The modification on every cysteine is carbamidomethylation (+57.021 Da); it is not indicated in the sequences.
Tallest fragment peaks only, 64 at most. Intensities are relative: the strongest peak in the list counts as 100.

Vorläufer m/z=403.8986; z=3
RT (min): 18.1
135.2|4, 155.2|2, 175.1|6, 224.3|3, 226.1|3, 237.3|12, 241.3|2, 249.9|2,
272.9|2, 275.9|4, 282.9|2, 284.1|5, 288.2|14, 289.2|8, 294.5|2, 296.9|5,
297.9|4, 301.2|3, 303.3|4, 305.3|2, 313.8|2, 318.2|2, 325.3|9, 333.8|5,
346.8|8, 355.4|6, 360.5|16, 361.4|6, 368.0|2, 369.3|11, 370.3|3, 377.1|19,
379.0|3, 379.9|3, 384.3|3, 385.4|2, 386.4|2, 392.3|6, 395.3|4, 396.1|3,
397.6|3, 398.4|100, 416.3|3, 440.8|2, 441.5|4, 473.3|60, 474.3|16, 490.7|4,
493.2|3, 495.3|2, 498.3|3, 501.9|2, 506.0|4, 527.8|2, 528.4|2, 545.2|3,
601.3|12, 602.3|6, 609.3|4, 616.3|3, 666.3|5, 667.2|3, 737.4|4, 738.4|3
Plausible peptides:
1. GRLGPQGAP(+15.99)GKR | 0.70
2. something unlisted | 0.30
Assignments: y4 473.3, b8-H2O^2 or b8-NH3^2 360.5, y4 iso1 474.3, y6 601.3, y4^2 237.3, b8^2 369.3, y6 iso1 602.3, y1 175.1, b7 666.3, b8 737.4, b6 609.3, b4 384.3, b7 iso1 667.2

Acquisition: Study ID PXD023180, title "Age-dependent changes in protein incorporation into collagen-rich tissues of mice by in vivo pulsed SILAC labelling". The sample analysed here came from Mus musculus. Conditions of this sample: treatment: pulsed SILAC heavy lysine diet. The peptides come from proteins digested with trypsin. Fragmentation technique: CID. Low-resolution MS/MS; allow 0.5 m/z on fragment masses.